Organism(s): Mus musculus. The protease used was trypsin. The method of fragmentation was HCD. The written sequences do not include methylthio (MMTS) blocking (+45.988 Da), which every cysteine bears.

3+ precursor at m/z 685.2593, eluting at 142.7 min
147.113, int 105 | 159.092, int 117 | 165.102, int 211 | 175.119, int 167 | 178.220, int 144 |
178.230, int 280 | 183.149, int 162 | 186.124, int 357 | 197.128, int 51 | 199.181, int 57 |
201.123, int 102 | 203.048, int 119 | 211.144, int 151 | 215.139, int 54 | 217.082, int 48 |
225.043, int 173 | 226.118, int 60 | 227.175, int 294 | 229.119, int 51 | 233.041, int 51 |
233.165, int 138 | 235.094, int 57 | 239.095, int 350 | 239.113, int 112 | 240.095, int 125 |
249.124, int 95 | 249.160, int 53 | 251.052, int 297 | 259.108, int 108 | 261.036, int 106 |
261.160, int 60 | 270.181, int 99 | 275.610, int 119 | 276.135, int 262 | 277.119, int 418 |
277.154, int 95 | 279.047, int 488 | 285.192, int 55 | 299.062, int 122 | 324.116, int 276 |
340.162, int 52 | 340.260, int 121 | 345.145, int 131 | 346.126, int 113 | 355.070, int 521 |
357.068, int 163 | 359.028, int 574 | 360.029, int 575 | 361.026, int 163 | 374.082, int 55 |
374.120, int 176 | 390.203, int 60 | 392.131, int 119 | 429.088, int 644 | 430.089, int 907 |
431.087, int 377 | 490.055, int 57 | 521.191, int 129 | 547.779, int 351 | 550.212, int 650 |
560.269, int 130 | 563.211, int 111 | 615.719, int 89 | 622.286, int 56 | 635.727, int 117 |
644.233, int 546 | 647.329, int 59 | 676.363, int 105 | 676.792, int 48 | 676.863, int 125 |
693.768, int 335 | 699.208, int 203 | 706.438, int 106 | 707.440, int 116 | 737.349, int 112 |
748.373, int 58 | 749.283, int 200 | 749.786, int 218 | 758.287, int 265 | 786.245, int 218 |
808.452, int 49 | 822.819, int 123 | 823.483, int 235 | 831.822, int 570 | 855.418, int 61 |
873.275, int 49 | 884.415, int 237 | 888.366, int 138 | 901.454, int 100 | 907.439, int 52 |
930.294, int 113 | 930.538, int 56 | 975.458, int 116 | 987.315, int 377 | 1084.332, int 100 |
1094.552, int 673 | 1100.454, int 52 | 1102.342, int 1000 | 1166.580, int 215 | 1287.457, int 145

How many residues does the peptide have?
The peptide is 18 residues long.

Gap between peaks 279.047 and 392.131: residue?
Subtraction gives 113.084, which matches the residue mass of leucine or isoleucine (L/I) (113.084).

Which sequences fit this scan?
ECIFEVGKN(+0.98)GGSSCPECR
Probability correct: 99%
Other possibilities: -

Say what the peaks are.
y1: 175.119
y2: 324.116
y4: 550.212
y4++: 275.610
y5: 699.208
y6: 786.245
y7: 873.275
y8: 930.294
y9: 987.315
y10: 1102.342
y11++: 615.719
y12: 1287.457
y12++: 644.233
y13++: 693.768
y14++: 758.287
y15++: 831.822
y16++: 888.366
b2: 279.047
b3: 392.131
y10-H2O: 1084.332
y14-H2O++: 749.283
y15-H2O++: 822.819
b2-H2O: 261.036
b3-H2O: 374.120
b4-H2O: 521.191
a2: 251.052
VGK internal: 285.192
IFE internal: 390.203
y14-H2O++ iso1: 749.786

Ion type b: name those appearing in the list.
b2 and b3.

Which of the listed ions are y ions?
y1, y2, y4, y5, y6, y7, y8, y9, y10, y11, y12, y13, y14, y15 and y16.

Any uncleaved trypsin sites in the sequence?
Uncut after K8; total 1.